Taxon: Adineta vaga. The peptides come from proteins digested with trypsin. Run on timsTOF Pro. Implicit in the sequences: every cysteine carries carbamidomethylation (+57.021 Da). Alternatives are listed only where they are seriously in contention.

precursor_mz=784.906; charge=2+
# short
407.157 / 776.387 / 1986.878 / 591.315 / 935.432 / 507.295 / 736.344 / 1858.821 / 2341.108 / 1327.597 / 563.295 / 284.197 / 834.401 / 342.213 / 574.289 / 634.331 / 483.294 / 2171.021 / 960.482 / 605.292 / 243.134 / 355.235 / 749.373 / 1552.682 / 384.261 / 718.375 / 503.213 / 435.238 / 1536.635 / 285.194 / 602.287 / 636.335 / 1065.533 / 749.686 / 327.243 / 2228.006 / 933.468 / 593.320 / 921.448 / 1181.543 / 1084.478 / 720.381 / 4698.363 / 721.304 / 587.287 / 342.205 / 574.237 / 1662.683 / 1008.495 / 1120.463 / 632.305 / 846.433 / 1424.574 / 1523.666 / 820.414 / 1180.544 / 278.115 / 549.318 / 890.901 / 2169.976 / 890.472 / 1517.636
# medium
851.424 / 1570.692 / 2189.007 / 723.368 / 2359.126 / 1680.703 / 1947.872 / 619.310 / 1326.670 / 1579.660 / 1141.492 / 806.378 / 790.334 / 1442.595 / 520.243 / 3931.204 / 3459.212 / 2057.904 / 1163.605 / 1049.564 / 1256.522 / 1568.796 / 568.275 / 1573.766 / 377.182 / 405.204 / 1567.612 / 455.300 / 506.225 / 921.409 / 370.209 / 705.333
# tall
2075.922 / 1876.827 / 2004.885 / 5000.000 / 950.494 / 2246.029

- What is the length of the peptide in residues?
  Length: 13 residues.

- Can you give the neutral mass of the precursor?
  The m/z less the proton mass (1.00728), all multiplied by 2, is 1567.797 Da.

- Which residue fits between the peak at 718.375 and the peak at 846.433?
  A residue mass of 128.059, that of glutamine (Q), matches the observed gap of 128.058.

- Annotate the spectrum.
  507.295 y(4)
636.335 y(5)
723.368 y(6)
851.424 y(7)
950.494 y(8)
1049.564 y(9)
1163.605 y(10)
1326.670 y(11)
243.134 b(2)
520.243 b(4)
619.310 b(5)
718.375 b(6)
846.433 b(7)
933.468 b(8)
834.401 y(7)-NH3
503.213 b(4)-NH3
602.287 b(5)-NH3
591.315 a(5)
776.387 p-NH3++
1568.796 p

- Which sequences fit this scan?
  * IEYNVVQSENFVK (confident)

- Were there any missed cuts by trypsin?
  There are none.

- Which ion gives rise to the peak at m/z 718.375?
  The peak at m/z 718.375 is the ion b(6), which here means the first 6 residues (IEYNVV), charge 1+.

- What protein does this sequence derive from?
  t-SNARE coiled-coil homology domain-containing protein (EDS130_LOCUS13984, A0A814FI69, Adineta ricciae), residues 240 to 252; the same sequence is also encoded elsewhere (other genes: 11).